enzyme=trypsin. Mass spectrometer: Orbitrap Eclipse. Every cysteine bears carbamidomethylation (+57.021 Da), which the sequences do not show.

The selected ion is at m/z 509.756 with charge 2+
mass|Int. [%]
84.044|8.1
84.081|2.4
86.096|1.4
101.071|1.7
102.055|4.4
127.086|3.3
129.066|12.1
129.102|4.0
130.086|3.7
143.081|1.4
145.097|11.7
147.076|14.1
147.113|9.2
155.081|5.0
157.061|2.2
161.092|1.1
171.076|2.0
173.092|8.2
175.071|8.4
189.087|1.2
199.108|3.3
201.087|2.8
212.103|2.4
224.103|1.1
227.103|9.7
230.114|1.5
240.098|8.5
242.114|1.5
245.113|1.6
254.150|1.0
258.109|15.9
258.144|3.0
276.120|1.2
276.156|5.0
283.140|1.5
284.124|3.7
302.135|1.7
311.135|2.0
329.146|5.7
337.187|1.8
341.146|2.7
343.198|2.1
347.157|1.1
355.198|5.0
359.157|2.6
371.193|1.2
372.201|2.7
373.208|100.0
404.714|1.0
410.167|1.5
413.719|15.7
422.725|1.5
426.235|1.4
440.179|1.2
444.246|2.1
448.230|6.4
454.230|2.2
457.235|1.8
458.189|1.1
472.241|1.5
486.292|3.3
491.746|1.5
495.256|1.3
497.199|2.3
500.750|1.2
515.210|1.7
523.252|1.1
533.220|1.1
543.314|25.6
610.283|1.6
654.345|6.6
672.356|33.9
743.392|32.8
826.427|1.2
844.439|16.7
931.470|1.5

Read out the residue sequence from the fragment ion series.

The precursor appears at m/z 509.756 with charge 2+; its neutral mass is 1017.497 Da.

y series (read from the C-terminus; start 19.018, water plus a proton):
y1 147.113: +128.095 = K
y2 276.156: +129.043 = E
y3 373.208: +97.052 = P
y4 486.292: +113.084 = L/I
y5 543.314: +57.022 = G
y6 672.356: +129.042 = E
y7 743.392: +71.036 = A
y8 844.439: +101.047 = T
y9 931.470: +87.031 = S
Delta (MH+ - last y): 87.03 = S

With a proton (1.007) as the starting point, the b ladder from the N-terminus reads:
b2 175.071: +174.064 = maybe S + S
b3 276.120: +101.049 = T
b4 347.157: +71.037 = A
b? 533.220: +186.063 = maybe W, or A + D, or E + G; order not shown

The peptide SSTAEGIPEK is the match, with a theoretical mass of 1017.498 Da. The masses do not tell L from I, so that choice is not read from the ladders.

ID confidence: 99%
Assignments: 373.208: y3, 672.356: y6, 743.392: y7, 543.314: y5, 844.439: y8, 258.109: b3-H2O, 413.719: y8-H2O++, 147.076: a2, 145.097: TA-CO internal, 227.103: PE internal, 147.113: y1, 175.071: b2, 173.092: TA internal, 84.044: Imm-E-H2O, 654.345: y6-H2O, 329.146: b4-H2O, 155.081: TA-H2O internal, 276.156: y2, 355.198: y3-H2O, 102.055: Imm-E, 129.102: y1-H2O, 130.086: y1-NH3, 284.124: TAE-H2O internal, 486.292: y4, 199.108: PE-CO internal, 258.144: y2-H2O, 201.087: AE internal, 372.201: y7++, 359.157: TAEG internal, 84.081: Imm-K-NH3, 157.061: b2-H2O, 171.076: ST-H2O internal, 457.235: y9-H2O++, 302.135: TAE internal, 515.210: b6-H2O, 422.725: y8++, 931.470: y9, 86.096: Imm-L/I, 371.193: AEGI internal, 500.750: precursor-H2O++, 826.427: y8-H2O, 276.120: b3, 189.087: ST internal, 161.092: ST-CO internal, 347.157: b4, 533.220: b6, 458.189: b5-H2O